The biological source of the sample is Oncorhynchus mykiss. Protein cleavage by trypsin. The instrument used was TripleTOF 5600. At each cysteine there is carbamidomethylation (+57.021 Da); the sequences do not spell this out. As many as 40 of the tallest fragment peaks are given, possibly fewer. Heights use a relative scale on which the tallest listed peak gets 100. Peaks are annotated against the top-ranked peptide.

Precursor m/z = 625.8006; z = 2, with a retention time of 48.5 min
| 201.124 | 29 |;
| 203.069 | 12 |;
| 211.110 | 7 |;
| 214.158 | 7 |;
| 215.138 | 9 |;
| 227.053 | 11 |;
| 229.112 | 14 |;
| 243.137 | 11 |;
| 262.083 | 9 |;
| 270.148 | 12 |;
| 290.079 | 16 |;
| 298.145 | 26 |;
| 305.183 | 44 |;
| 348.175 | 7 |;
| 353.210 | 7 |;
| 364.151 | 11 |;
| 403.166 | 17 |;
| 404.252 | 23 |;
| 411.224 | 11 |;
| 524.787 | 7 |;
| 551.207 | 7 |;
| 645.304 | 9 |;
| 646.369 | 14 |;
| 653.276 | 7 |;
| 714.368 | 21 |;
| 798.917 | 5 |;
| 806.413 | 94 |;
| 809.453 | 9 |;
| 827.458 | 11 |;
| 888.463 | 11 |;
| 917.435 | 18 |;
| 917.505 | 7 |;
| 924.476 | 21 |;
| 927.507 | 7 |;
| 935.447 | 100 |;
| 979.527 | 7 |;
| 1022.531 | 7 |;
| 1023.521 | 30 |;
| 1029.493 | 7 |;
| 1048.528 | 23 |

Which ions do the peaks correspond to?
y3 = 305.183 | y4 = 404.252 | y6 = 646.369 | y7 = 806.413 | y8 = 935.447 | y9 = 1048.528 | b2 = 203.069 | y2-NH3 = 201.124 | y8-H2O = 917.435 | b3-H2O = 298.145 | internal LE-CO = 215.138 | internal LE = 243.137 | internal EC = 290.079 | internal LEC = 403.166

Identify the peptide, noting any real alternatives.
DSLECEIVSAK, 0.99

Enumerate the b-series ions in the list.
b2.

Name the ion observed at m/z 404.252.
The peak at m/z 404.252 belongs to y4, i.e. the last 4 residues (VSAK), charge 1+.

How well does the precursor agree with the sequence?
Theoretical m/z 625.8003; mass error +0.5 ppm.